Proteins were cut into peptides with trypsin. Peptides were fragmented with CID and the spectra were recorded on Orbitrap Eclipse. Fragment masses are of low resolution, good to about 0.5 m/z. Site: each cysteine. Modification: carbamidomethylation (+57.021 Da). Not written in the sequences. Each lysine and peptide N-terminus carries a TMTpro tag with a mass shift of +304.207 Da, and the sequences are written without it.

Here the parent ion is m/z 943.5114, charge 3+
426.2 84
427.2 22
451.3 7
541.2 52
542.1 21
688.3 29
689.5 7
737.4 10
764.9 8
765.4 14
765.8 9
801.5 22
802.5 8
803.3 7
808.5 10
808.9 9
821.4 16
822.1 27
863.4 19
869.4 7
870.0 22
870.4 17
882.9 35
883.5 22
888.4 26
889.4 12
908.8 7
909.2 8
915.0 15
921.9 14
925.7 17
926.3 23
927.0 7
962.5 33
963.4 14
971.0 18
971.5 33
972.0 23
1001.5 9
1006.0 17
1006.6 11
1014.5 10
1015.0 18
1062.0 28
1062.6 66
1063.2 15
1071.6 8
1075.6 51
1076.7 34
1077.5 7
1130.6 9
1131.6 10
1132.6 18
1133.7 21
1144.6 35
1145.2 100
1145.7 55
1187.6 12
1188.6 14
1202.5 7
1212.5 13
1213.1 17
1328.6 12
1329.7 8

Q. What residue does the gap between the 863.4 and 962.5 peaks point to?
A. The step is 99.1; valine (V) has residue mass 99.1 and matches it.

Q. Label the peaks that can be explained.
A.
| m/z | ion |
|---|---|
| 426.2 | y4 |
| 541.2 | y5 +D |
| 688.3 | y6 +F |
| 801.5 | y7 +L |
| 888.4 | y8 +S |
| 1001.5 | y9 +L |
| 1130.6 | y10 +E |
| 1187.6 | y11 +G |
| 863.4 | b5 |
| 962.5 | b6 +V |
| 1132.6 | b8 +LG |
| 765.4 | b12 2+ |
| 821.4 | b13 2+ +I |
| 915.0 | b15 2+ +GE |
| 971.5 | b16 2+ +L |
| 1015.0 | b17 2+ +S |
| 1071.6 | b18 2+ +L |
| 1144.6 | b19 2+ +F |
| 870.4 | y8-H2O |
| 1062.0 | b18-H2O 2+ |
| 1075.6 | b7 or y21 2+ |
| 427.2 | y4 isotope |
| 542.1 | y5 isotope |
| 802.5 | y7 isotope |
| 889.4 | y8 isotope |
| 963.4 | b6 isotope |

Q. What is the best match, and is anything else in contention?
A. ENMLAVLGPGELIGELSLFDPGPR
Confidence: 99%

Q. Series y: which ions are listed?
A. y4, y5, y6, y7, y8, y9, y10 and y11.